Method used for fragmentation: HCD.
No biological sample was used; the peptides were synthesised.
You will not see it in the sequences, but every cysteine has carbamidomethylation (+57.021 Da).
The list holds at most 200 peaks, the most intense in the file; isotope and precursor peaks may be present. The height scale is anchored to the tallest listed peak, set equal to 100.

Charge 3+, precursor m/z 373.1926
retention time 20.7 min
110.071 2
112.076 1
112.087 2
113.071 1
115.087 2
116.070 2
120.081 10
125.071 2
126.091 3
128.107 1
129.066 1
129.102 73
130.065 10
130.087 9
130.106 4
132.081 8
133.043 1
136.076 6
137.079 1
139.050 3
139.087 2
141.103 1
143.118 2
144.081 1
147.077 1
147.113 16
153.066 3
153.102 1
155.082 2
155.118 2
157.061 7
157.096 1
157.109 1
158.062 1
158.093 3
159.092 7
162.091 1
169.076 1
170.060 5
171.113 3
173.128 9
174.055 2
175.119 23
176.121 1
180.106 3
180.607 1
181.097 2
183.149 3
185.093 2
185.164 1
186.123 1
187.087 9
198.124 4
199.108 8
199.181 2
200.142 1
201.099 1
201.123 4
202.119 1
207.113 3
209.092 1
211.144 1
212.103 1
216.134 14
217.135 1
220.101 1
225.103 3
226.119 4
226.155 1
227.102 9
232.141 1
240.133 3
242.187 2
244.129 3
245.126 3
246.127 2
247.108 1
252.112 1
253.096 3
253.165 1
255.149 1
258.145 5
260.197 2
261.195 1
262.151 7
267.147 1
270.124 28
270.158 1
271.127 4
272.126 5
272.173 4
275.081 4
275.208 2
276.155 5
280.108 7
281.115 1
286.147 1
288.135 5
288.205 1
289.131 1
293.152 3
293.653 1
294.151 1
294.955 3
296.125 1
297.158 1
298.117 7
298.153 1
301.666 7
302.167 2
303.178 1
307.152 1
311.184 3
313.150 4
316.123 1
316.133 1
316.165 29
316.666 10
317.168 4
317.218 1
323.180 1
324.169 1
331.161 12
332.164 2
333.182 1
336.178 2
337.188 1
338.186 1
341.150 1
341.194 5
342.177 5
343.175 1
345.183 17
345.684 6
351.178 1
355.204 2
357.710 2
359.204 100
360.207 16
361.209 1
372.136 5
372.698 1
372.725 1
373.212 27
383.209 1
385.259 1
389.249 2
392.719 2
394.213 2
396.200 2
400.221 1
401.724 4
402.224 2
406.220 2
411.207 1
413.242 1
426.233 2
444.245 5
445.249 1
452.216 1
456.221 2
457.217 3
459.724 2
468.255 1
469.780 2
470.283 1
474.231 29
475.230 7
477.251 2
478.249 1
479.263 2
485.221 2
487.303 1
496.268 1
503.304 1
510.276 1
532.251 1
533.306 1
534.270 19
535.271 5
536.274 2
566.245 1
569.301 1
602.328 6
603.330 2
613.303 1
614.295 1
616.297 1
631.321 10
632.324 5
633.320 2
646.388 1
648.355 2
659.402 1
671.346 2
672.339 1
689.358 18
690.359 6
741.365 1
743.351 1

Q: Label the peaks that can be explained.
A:
175.119: y1 +R
262.151: y2 +S
359.204: y3 +P
180.106: y3^2
474.231: y4 +D
602.328: y5 +K
301.666: y5^2
689.358: y6 +S
345.183: y6^2
401.724: y7^2 +I
157.109: y1-H2O
158.093: y1-NH3
245.126: y2-NH3
341.194: y3-H2O
342.177: y3-NH3
456.221: y4-H2O
293.152: y5-NH3^2
671.346: y6-H2O
336.178: y6-H2O^2
392.719: y7-H2O^2
298.117: b2-H2O
411.207: b3-H2O
288.135: a2
313.150: internal SKD-H2O
331.161: internal SKD
444.245: internal ISKD
112.087: imm(R-NH3)
159.092: imm(W)
176.121: y1 isotope
180.607: y3^2 isotope
293.653: y5-NH3^2 isotope
302.167: y5^2 isotope
332.164: internal SKD isotope
345.684: y6^2 isotope
360.207: y3 isotope
361.209: y3 2nd isotope
402.224: y7^2 isotope
445.249: internal ISKD isotope
475.230: y4 isotope
603.330: y5 isotope
690.359: y6 isotope

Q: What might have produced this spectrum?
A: EWISKDPSR (almost certain)

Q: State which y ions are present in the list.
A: y1, y2, y3, y4, y5, y6 and y7.